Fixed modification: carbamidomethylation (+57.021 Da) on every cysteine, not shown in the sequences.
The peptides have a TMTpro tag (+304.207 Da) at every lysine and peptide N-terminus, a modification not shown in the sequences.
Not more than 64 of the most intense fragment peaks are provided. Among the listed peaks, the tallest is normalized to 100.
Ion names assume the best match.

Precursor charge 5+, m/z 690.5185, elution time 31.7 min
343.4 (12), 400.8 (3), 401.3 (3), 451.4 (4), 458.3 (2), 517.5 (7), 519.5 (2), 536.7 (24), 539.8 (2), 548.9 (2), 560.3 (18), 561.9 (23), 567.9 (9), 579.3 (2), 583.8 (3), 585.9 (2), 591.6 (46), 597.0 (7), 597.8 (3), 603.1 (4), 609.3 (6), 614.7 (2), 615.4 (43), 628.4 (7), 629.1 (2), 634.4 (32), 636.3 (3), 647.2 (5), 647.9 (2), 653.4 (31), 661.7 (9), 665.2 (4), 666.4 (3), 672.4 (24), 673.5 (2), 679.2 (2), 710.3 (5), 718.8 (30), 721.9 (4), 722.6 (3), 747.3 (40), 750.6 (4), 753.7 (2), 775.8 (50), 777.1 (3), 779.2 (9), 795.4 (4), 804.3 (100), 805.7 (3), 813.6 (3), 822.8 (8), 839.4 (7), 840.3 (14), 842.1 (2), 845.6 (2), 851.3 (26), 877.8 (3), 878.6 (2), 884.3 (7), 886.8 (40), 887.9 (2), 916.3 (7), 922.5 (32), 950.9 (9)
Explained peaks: {"451.4": "y1", "343.4": "y3++", "661.7": "y8++", "718.8": "y10++", "779.2": "b15++", "851.3": "b17++", "886.8": "b18++", "950.9": "b20++"}
Potential peptides:
1. TENAGDQHGGGGGGGSGAAGGGGGENYDDPHK [99%]
Modifications: only the fixed ones | Formula: C127[13C]14H212N42[15N]4O55 | Calculated mass: 3447.5557 Da | Explained intensity: 18% | Backbone bonds with an ion: 8 of 31 | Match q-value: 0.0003 | Source protein: Heterogeneous nuclear ribonucleoprotein L (Hnrnpl, Q8R081) | Residues: 63-94 | Taxon: Mus musculus | Observed mass: 3447.556 Da | Residues the ladder does not order: T1-G15, S16-G17, A19-G20, E25-D29, P30-H31

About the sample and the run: Species sampled: Mus musculus. For digestion, trypsin was used. Instrument and fragmentation method: Orbitrap Eclipse, CID. Low-resolution MS/MS; allow 0.5 m/z on fragment masses.